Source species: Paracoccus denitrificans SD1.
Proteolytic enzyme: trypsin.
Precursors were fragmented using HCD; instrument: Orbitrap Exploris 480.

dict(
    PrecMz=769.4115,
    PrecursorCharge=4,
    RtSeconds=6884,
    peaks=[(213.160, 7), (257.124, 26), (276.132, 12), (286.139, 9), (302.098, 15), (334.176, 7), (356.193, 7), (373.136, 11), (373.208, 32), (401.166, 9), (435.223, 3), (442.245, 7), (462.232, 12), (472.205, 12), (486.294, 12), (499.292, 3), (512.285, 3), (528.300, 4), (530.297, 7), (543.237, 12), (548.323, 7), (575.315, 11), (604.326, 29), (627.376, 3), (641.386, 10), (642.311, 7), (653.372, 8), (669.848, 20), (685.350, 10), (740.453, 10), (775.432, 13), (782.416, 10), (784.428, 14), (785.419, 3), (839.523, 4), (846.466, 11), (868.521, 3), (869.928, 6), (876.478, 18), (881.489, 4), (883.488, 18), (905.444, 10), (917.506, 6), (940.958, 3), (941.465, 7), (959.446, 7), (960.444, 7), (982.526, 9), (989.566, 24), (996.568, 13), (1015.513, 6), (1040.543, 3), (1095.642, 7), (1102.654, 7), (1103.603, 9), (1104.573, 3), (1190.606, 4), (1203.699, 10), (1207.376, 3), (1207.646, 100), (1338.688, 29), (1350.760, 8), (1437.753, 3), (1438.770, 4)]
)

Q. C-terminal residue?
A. Lysine, K.

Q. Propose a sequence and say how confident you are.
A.
* GAQVTDIVVLVVAADDAVMPQTVEAINHAK [very high, 99%]

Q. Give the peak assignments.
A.
653.372,y_6
782.416,y_7
881.489,y_8
982.526,y_9
1207.646,y_11
604.326,y_11++
1338.688,y_12
669.848,y_12++
1437.753,y_13
869.928,y_16++
905.444,y_17++
940.958,y_18++
257.124,b_3
356.193,b_4
685.350,b_7
784.428,b_8
883.488,b_9
996.568,b_10
1095.642,b_11
1190.606,y_11-NH3
213.160,internal IV
286.139,internal DAV
302.098,internal ADD
373.136,internal AADD
401.166,internal DDAV
941.465,y_18++ iso1
Likely also present: SVFTLLNYILPEK, charge 2, m/z 768.94; its peaks: b_3 334.176, y_3 373.208, b_4 435.223, y_4 486.294, b_7 775.432, y_7 876.478, y_8 989.566, y_9 1102.654, y_10 1203.699, y_11 1350.760